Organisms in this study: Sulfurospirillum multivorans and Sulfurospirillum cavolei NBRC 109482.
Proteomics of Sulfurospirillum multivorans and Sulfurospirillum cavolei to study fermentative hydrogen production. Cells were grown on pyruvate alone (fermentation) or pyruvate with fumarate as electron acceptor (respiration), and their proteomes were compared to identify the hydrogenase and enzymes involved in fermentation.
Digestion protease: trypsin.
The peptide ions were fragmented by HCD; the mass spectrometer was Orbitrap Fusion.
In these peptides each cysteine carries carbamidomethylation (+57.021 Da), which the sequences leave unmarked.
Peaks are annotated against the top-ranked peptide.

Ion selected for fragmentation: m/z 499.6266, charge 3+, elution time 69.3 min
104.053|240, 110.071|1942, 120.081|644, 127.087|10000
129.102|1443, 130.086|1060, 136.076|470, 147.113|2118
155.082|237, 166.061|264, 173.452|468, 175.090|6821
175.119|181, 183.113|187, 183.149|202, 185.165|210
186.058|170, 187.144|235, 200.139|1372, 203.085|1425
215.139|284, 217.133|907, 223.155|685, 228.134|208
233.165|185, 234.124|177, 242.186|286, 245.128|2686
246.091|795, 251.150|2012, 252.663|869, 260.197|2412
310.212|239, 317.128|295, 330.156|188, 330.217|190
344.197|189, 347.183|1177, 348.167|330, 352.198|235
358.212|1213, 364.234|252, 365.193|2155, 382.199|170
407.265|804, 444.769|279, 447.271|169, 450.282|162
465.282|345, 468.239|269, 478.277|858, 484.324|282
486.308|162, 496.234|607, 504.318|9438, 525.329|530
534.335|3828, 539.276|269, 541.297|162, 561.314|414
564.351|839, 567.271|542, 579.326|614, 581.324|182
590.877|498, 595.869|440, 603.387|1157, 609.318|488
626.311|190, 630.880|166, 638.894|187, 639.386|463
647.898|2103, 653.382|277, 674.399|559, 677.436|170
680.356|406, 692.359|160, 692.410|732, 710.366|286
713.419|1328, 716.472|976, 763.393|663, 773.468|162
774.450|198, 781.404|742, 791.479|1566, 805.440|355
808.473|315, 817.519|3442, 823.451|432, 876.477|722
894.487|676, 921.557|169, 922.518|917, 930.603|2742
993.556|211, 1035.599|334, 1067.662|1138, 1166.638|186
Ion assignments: 504.318 (y4), 175.090 (a2), 534.335 (y9^2), 817.519 (y7), 930.603 (y8), 245.128 (int. PF), 260.197 (y2), 365.193 (int. NIH), 147.113 (y1), 647.898 (y11^2), 251.150 (int. IH), 110.071 (immonium H), 129.102 (y1-H2O), 203.085 (b2), 200.139 (int. NI-CO), 713.419 (y12^2), 358.212 (int. PFI), 603.387 (y5), 1067.662 (y9), 130.086 (y1-NH3), 716.472 (y6), 217.133 (int. PF-CO), 252.663 (y4^2), 478.277 (int. NIHL), 407.265 (y3), 246.091 (int. MN), 781.404 (b7), 876.477 (b8-H2O), 223.155 (int. IH-CO), 894.487 (b8), 763.393 (b7-H2O), 120.081 (immonium F), 496.234 (int. MNIH), 567.271 (b5), 525.329 (y9-H2O^2), 590.877 (y10^2), 639.386 (y11-NH3^2), 680.356 (b6), 465.282 (int. IHLT), 317.128 (b3), 242.186 (y2-H2O), 215.139 (int. LT), 539.276 (a5), 364.234 (int. IHL), 104.053 (immonium M), 310.212 (int. LVP), 352.198 (int. HLT), 187.144 (int. LT-CO), 993.556 (b9), 228.134 (int. NI), 344.197 (int. VPF), 638.894 (y11-H2O^2), 382.199 (b7-H2O^2), 486.308 (y4-H2O)
Interpretation: AMNIHLTLVPFIK
ID confidence: 99%
Modifications: none
Theoretical neutral mass: 1495.8585 Da
Precursor mass error: -0.3 ppm
Explained intensity: 72%
Taxon: Sulfurospirillum multivorans
Neutral mass: 1495.858 Da